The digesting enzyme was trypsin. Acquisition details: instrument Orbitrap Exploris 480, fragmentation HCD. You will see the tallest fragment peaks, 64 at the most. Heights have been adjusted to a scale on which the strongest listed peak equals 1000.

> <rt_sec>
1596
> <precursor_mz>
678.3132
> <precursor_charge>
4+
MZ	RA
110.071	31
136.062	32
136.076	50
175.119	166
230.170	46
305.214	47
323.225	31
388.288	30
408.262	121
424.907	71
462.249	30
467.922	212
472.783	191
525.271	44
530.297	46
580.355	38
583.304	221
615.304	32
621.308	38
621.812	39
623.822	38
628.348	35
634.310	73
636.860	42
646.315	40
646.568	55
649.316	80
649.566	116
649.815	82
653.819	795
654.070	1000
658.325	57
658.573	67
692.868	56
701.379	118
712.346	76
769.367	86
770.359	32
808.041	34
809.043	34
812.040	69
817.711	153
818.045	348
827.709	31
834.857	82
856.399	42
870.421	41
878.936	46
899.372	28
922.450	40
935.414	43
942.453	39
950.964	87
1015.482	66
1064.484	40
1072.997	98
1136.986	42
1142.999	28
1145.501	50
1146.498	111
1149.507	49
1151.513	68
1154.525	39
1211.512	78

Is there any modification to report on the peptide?
Yes, list a TMTpro tag on the N-terminus, phosphorylation on S8 and a TMTpro tag on K18.

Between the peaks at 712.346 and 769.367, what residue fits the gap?
Gap of 57.021 observed, consistent with residue mass 57.021 for glycine (G).

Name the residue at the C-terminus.
That is arginine (R).

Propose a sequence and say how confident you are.
* [+304.2071]-YDEGSGGS[+79.9663]GDEGRDEAHK[+304.2071]R (confidence 95%)

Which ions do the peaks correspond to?
175.119 = y1, 408.262 = y4(2+), 472.783 = y5(2+), 530.297 = y6(2+), 636.860 = y8(2+), 424.907 = y8(3+), 701.379 = y9(2+), 467.922 = y9(3+), 525.271 = y11(3+), 583.304 = b2, 712.346 = b3, 769.367 = b4, 856.399 = b5, 628.348 = y8-NH3(2+), 692.868 = y9-NH3(2+), 878.936 = y14-H3PO4(2+), 922.450 = y15-H3PO4(2+), 950.964 = y16-H3PO4(2+), 1015.482 = y17-H3PO4(2+), 1072.997 = y18-H3PO4(2+), 1211.512 = b10-H3PO4, 834.857 = b14-H3PO4(2+), 899.372 = b15-H3PO4(2+), 653.819 = prec-H3PO4(4+), 110.071 = H immonium, 136.076 = Y immonium, 305.214 = intact tag, 654.070 = prec-H3PO4(4+) iso1

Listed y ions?
y1, y4, y5, y6, y8, y9 and y11.

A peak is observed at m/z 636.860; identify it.
mz=636.860; ion=y8(2+); description=the last 8 residues (GRDEAHKR), charge 2+

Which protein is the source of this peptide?
ATP-dependent DNA helicase Q5 (RECQL5, O94762), residues 484 to 502.

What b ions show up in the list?
b2, b3, b4 and b5.